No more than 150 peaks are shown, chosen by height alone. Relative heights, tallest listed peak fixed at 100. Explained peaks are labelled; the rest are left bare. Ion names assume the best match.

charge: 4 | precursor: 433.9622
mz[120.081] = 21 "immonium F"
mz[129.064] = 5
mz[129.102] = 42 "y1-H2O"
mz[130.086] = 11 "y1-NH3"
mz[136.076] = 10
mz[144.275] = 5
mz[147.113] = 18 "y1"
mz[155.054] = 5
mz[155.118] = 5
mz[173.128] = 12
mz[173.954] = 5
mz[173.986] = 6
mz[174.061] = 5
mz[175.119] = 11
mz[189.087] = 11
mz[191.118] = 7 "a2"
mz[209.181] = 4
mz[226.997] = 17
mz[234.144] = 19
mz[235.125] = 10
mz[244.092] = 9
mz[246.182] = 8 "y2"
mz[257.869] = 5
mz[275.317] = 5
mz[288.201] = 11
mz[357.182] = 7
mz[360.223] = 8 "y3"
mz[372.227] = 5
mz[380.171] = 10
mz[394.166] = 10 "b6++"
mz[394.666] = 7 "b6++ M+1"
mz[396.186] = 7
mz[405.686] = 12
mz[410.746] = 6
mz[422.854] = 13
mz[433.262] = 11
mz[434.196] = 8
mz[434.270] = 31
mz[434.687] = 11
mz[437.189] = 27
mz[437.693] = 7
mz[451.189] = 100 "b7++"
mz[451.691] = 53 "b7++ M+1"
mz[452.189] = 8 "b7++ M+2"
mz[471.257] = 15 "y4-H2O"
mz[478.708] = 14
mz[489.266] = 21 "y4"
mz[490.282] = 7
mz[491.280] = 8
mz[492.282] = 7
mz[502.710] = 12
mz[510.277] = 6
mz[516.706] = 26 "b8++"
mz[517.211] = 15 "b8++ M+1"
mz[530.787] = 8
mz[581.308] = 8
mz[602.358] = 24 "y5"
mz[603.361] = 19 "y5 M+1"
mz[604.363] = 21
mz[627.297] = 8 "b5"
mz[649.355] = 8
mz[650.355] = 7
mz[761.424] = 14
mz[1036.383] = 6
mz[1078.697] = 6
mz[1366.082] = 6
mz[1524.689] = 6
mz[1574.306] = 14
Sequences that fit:
  AFDRHC[Carbamidomethyl]NMVLENVK | confident, 99%
Modified residues: carbamidomethylation on C6; Theoretical neutral mass: 1731.8185 Da; Mass error: +0.7 ppm; Share of listed intensity explained: 47%; Cleavages seen: 9 of 13; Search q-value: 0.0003; Protein match: Small nuclear ribonucleoprotein Sm D2 (SNRPD2, P62316); Location: 58-71; Organism: Homo sapiens; Observed mass: 1731.820 Da; Order not shown by the fragments: A1-H5

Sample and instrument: Source species: Homo sapiens. Recorded for this sample: treatment: bait: KAT6A-P300 fusion. The sample was digested using trypsin. Spectra were acquired by HCD fragmentation; the instrument was Orbitrap Exploris 480.